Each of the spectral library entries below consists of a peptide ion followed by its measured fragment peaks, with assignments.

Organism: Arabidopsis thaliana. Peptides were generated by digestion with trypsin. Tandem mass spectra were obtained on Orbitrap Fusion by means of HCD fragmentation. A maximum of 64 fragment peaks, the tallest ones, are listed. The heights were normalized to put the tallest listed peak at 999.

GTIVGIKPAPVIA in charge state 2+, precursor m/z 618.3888
86.09	68	?
86.10	999	imm L/I
119.08	46	?
120.08	137	?
129.10	171	?
136.08	157	?
141.07	67	b2-H2O+
166.05	61	?
169.13	61	?
171.11	73	?
181.64	233	?
185.09	67	?
197.13	112	?
203.14	459	y2+
206.31	52	?
223.11	69	?
230.11	226	?
254.15	495	b3-H2O+
272.16	184	b3+
297.19	162	int. KPA
350.35	64	?
365.22	117	int. PAPV
365.31	67	?
371.23	114	b4+
400.26	70	?
427.27	71	?
468.30	194	?
478.31	73	?
493.31	243	?
517.82	67	?
523.31	82	?
541.33	93	b6+
566.37	80	?
567.36	174	y6+
589.30	63	?
653.30	91	?
663.42	178	?
664.42	218	?
679.38	76	?
695.44	97	y7+
762.49	135	?
822.48	82	?
837.52	118	b9+
838.52	137	?
865.55	135	y9+
866.56	298	?
876.57	99	?
884.55	67	?
904.60	65	?
965.62	99	?
1006.63	122	?
1033.65	212	b11+
1034.65	746	?
Reliability: confident

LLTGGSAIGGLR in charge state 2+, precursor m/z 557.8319
84.04	51	?
86.10	878	imm L/I
91.50	39	?
110.07	83	?
120.08	78	?
121.56	41	?
129.10	80	?
136.08	89	?
147.11	44	?
159.08	56	?
166.09	54	?
168.62	51	?
175.12	81	y1+
181.63	203	?
183.15	154	?
187.15	50	?
199.18	519	a2+
209.11	172	?
211.15	77	?
215.14	83	?
227.18	243	b2+
268.47	41	?
283.11	52	?
304.13	46	?
312.09	285	?
321.16	44	?
340.09	94	?
345.23	49	y3+
346.31	45	?
383.12	71	?
402.25	161	y4+
403.25	65	?
463.22	74	?
471.23	56	?
492.80	158	?
502.93	43	?
515.26	43	?
515.34	102	y5+
530.26	132	?
540.25	130	?
549.34	151	?
586.37	84	y6+
587.38	107	?
616.38	70	?
673.40	84	y7+
674.41	90	?
693.31	77	?
730.43	116	y8+
731.44	194	?
754.33	47	?
787.46	209	y9+
788.46	342	?
799.24	57	?
806.40	49	?
809.11	47	?
888.50	334	y10+
889.51	999	?
899.48	105	?
1002.58	63	?
1054.01	42	?
Reliability: confident

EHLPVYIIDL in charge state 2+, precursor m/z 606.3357
86.09	84	?
86.10	976	imm L/I
87.95	49	?
89.06	207	?
91.03	56	?
96.59	64	?
108.25	58	?
120.08	167	?
124.51	82	?
132.10	294	y1+
133.09	376	?
136.08	170	imm Y
143.12	136	?
181.63	742	?
187.11	107	?
201.12	353	?
229.12	311	y2-H2O+
247.13	490	y2+
267.11	356	b2+
288.21	109	?
342.20	131	y3-H2O+
360.19	188	int. PVY
369.26	112	?
380.19	911	b3+
473.28	292	int. LPVY
576.32	224	b5+
594.31	118	?
739.38	999	b6+
824.46	154	a7+
852.46	691	b7+
Reliability: confident

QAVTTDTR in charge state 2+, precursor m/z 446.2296
83.06	42	?
84.04	68	imm Q-NH3
101.07	57	a1+
127.09	22	?
129.07	30	?
137.20	14	?
140.40	18	?
143.12	17	?
144.08	17	?
154.10	215	?
155.08	155	?
158.09	24	y1-NH3+
172.11	149	a2+
173.13	35	int. VT-CO
175.12	78	y1+
181.63	45	?
182.09	286	b2-H2O+
183.08	61	b2-NH3+
183.11	16	int. VT-H2O
183.42	15	?
185.09	17	int. TT-H2O
200.10	71	b2+
201.12	56	int. VT
203.10	18	int. TT
217.08	19	int. TD
232.14	29	?
232.59	16	?
235.68	16	?
250.99	15	?
254.15	48	?
258.16	18	y2-H2O+
259.14	59	y2-NH3+
266.13	25	?
276.13	39	?
276.17	999	y2+
276.20	24	?
279.14	26	?
281.16	72	b3-H2O+
282.15	44	b3-NH3+
299.17	53	b3+
318.13	18	int. TTD
337.68	22	y6-H2O++
365.18	19	?
374.17	16	y3-NH3+
382.21	19	?
383.19	40	b4-NH3+
391.19	90	y3+
437.22	210	p-H2O++
456.08	20	?
492.24	187	y4+
521.25	22	?
545.34	21	?
549.26	37	?
557.27	40	?
575.28	26	?
576.26	23	y5-NH3+
580.27	20	?
593.29	498	y5+
593.39	34	?
598.28	115	b6-H2O+
674.34	21	y6-H2O+
692.36	304	y6+
763.39	73	y7+
Reliability: confident

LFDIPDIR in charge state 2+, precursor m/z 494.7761
86.10	617	imm L/I
120.08	490	imm F
162.08	20	?
175.12	93	y1+
181.62	91	?
185.42	18	?
201.12	41	?
213.09	33	int. PD
216.20	20	?
228.71	19	?
233.16	534	a2+
261.16	135	b2+
263.10	52	int. FD
271.18	23	y2-NH3+
288.17	33	?
288.20	999	y2+
326.17	22	int. DIP
376.19	326	b3+
403.23	28	y3+
440.25	28	?
483.25	85	y4-NH3+
500.28	409	y4+
613.37	368	y5+
711.38	25	?
728.39	629	y6+
875.46	157	y7+
Reliability: confident